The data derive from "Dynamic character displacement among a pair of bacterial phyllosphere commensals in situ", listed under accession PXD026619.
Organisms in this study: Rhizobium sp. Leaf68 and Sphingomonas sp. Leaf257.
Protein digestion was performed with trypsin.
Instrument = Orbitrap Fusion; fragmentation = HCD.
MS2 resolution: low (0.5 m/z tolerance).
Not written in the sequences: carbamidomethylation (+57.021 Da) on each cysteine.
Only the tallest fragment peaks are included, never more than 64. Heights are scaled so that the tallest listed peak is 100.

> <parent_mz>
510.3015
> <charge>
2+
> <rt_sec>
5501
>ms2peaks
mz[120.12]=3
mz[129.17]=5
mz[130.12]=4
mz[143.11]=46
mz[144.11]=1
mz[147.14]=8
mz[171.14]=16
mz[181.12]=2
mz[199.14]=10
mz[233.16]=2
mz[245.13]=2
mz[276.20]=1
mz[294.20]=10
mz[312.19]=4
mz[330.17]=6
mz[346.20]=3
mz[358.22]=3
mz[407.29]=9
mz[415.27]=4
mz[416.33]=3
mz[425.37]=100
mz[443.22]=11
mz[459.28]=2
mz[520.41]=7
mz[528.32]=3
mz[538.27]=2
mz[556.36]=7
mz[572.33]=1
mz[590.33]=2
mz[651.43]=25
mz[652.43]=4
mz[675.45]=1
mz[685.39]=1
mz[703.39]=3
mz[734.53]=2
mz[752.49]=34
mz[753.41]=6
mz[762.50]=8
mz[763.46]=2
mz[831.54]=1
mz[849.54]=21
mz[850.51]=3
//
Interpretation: GIPTMILFK
Confidence: confident, 99%
Formula: C49H82N10O11S | Theoretical neutral mass: 1018.5885 Da | Precursor error: -0.1 ppm | Matched intensity: 77% | Bond coverage: 7 of 8 | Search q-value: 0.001 | Measured neutral mass: 1018.588 Da
Peaks accounted for:
147.14 → y1+
294.20 → y2+
407.29 → y3+
520.41 → y4+
651.43 → y5+
752.49 → y6+
849.54 → y7+
425.37 → y7++
171.14 → b2+
129.17 → y1-H2O+
276.20 → y2-H2O+
831.54 → y7-H2O+
143.11 → a2+
120.12 → imm F
652.43 → y5+ isotope
753.41 → y6+ isotope
850.51 → y7+ isotope